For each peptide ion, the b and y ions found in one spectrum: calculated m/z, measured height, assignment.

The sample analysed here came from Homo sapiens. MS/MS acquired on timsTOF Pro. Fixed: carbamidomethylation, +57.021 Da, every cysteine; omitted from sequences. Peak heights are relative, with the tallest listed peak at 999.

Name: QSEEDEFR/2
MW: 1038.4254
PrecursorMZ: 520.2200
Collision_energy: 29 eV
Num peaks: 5
322.187 931 y2+
451.230 919 y3+
566.257 806 y4+
695.299 999 y5+
824.342 295 y6+

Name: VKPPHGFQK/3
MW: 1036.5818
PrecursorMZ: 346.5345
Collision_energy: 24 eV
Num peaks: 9
240.134 779 y4++
308.664 898 y5++
357.190 821 y6++
405.716 999 y7++
422.240 652 y3+
479.261 500 y4+
616.320 364 y5+
713.373 542 y6+
810.426 347 y7+

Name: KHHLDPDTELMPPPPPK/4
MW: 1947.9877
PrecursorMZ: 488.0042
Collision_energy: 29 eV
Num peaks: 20
244.166 647 y2+
266.161 460 b2+
316.692 949 y6++
341.218 230 y3+
364.696 783 b6++
403.220 446 b3+
438.271 999 y4+
472.733 870 b8++
503.276 604 y9++
516.304 625 b4+
535.324 518 y5+
537.254 769 b9++
593.796 597 b10++
631.331 819 b5+
632.377 848 y6+
659.316 481 b11++
717.353 129 y13++
756.369 489 b13++
843.411 72 b7+
1073.501 172 b9+

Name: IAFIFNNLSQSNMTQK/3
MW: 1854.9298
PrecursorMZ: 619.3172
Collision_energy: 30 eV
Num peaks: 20
275.171 683 y2+
332.197 503 b3+
376.219 172 y3+
418.700 352 y7++
445.281 481 b4+
507.260 316 y4+
575.780 654 y10++
592.349 668 b5+
621.302 618 y5+
706.335 331 y12++
706.392 733 b6+
708.334 999 y6+
820.435 388 b7+
836.393 525 y7+
836.412 194 y14++
923.425 668 y8+
933.519 237 b8+
1036.509 65 y9+
1150.552 316 y10+
1411.663 633 y12+